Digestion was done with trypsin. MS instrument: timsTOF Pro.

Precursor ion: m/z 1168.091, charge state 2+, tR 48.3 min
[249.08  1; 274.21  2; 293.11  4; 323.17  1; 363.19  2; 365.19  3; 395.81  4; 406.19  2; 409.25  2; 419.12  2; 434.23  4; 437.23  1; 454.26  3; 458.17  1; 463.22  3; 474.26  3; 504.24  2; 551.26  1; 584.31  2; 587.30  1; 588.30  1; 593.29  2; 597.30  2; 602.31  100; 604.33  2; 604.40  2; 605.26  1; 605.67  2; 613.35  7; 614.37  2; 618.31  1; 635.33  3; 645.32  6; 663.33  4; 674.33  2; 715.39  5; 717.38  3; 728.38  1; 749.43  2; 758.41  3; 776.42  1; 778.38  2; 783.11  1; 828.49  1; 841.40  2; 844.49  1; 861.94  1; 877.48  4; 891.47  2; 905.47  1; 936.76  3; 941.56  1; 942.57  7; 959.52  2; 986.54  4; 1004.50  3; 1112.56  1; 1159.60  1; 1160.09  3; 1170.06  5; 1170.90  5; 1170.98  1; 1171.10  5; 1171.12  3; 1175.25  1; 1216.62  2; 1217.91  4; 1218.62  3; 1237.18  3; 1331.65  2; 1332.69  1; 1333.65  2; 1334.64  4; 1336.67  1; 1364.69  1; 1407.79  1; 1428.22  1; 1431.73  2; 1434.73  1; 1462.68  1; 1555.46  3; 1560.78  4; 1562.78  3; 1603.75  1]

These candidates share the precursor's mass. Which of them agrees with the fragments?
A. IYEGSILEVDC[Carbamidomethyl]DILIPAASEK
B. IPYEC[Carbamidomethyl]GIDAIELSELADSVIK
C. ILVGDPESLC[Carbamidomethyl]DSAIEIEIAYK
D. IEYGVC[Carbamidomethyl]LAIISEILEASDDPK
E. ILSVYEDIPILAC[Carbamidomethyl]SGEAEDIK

The answer is IYEGSILEVDC[Carbamidomethyl]DILIPAASEK, option A. The b and y ion matches total 13 for A, 0 for B, 0 for C, 2 for D and 0 for E.

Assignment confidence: high, 99%
Fragment ions: 602.31 [y6]; 645.32 [b6-H2O]; 715.39 [y7]; 434.23 [y4]; 663.33 [b6]; 986.54 [b9-H2O]; 293.11 [int YE]; 463.22 [b4]; 635.33 [a6]; 758.41 [b7-H2O]; 1216.62 [y11]; 363.19 [y3]; 406.19 [b3]; 584.31 [y6-H2O]; 1331.65 [y12]; 776.42 [b7]; 941.56 [y9]; 828.49 [y8]; 905.47 [b8]